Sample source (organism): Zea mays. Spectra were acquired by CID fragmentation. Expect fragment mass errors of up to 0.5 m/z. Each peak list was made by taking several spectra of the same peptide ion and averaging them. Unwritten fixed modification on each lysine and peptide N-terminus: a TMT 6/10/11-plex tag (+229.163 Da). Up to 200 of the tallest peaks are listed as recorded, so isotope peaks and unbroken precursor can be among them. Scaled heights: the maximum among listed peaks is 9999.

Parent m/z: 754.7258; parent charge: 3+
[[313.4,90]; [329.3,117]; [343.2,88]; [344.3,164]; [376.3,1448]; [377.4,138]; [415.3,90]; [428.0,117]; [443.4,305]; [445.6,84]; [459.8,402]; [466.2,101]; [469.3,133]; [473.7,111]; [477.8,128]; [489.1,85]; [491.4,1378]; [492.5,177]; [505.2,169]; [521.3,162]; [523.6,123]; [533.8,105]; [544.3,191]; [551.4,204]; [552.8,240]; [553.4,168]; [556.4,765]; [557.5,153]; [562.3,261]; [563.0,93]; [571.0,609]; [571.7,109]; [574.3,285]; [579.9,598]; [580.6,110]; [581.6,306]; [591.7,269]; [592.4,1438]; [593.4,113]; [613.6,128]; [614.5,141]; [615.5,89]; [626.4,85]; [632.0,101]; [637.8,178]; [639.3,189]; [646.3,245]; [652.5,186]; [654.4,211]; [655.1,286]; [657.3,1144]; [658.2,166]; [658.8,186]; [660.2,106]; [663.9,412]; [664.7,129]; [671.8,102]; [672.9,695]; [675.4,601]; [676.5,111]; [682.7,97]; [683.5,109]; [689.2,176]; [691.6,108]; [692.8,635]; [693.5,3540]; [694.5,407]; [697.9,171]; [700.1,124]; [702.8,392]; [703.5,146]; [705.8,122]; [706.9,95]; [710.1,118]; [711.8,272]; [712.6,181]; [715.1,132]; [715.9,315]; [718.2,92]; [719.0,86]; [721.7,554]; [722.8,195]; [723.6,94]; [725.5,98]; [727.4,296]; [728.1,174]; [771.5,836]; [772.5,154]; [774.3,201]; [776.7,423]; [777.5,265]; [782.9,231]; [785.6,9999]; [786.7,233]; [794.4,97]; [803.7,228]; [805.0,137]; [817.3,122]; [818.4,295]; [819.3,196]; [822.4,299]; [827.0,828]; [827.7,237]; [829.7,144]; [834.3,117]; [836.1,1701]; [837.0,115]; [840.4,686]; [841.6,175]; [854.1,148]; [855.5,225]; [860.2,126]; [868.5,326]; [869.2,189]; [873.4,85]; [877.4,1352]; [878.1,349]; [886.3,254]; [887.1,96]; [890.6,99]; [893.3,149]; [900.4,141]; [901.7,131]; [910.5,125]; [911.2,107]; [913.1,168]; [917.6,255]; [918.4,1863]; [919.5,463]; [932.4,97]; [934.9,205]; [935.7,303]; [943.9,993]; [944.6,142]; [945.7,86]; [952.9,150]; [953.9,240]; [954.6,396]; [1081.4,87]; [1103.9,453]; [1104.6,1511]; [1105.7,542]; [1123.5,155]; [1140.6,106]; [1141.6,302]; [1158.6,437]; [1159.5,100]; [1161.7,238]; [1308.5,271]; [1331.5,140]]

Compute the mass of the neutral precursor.
The expression (m/z − 1.00728) × 3 evaluates to 2261.156 Da.

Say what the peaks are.
376.3 y1 | 491.4 y2 | 592.4 y3 | 693.5 y4 | 840.4 y5 | 954.6 y6 | 551.4 y7^2+ | 1158.6 y8 | 579.9 y8^2+ | 672.9 y9^2+ | 803.7 y11^2+ | 443.4 b2 | 556.4 b3 | 657.3 b4 | 771.5 b5 | 918.4 b6 | 1104.6 b7 | 552.8 b7^2+ | 1161.7 b8 | 655.1 b9^2+ | 785.6 b11^2+ | 836.1 b12^2+ | 943.9 b14^2+ | 675.4 y4-18 | 1141.6 y8-17 | 827.0 b12-18^2+ | 877.4 b13-18^2+ | 377.4 y1 13C | 492.5 y2 13C | 557.5 b3 13C | 593.4 y3 13C | 658.2 b4 13C | 676.5 y4-18 13C | 694.5 y4 13C | 772.5 b5 13C | 841.6 y5 13C | 919.5 b6 13C | 1105.7 b7 13C | 1159.5 y8 13C

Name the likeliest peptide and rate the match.
NVLTNFWGM(ox)NFTTDK
Assignment confidence: very high
Close rivals: none

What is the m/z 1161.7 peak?
The annotation at m/z 1161.7 is b8, which stands for the first 8 residues (NVLTNFWG), charge 1+.